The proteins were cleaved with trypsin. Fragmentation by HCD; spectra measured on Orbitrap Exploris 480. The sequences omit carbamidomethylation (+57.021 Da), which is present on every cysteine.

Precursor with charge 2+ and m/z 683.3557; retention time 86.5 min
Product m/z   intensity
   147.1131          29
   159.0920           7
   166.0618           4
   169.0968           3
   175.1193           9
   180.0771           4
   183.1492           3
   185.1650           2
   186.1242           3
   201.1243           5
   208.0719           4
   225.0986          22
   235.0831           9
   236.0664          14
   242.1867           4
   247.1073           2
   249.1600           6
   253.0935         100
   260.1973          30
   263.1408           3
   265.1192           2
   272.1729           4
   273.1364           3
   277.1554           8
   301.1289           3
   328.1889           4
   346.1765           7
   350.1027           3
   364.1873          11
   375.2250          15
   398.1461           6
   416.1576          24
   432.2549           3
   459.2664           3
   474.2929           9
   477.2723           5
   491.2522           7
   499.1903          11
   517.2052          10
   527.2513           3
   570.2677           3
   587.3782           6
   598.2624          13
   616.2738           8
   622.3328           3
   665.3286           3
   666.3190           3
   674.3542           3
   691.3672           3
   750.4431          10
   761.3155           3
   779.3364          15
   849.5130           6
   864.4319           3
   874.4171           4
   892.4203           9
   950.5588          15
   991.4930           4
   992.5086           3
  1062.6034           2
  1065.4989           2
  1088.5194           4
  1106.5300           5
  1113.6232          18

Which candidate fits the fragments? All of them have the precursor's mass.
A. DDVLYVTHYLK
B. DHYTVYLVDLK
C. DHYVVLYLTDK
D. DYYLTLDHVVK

Pick B, DHYTVYLVDLK.

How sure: confident, 99%
Peak labels:
253.0935 → b2
260.1973 → y2
147.1131 → y1
416.1576 → b3
225.0986 → a2
1113.6232 → y9
779.3364 → b6
375.2250 → y3
950.5588 → y8
598.2624 → b5-H2O
499.1903 → b4-H2O
364.1873 → int. YTV
750.4431 → y6
517.2052 → b4
892.4203 → b7
235.0831 → b2-H2O
474.2929 → y4
277.1554 → int. YL
616.2738 → b5
491.2522 → int. YLVD
346.1765 → int. YTV-H2O
249.1600 → int. YL-CO
587.3782 → y5
849.5130 → y7
398.1461 → b3-H2O
201.1243 → int. TV
477.2723 → int. TVYL
328.1889 → int. LVD
242.1867 → y2-H2O
991.4930 → b8
874.4171 → b7-H2O
674.3542 → precursor-H2O++
301.1289 → int. HY
273.1364 → int. HY-CO
527.2513 → int. YTVY
864.4319 → a7
263.1408 → int. VY
265.1192 → int. YT
247.1073 → int. YT-H2O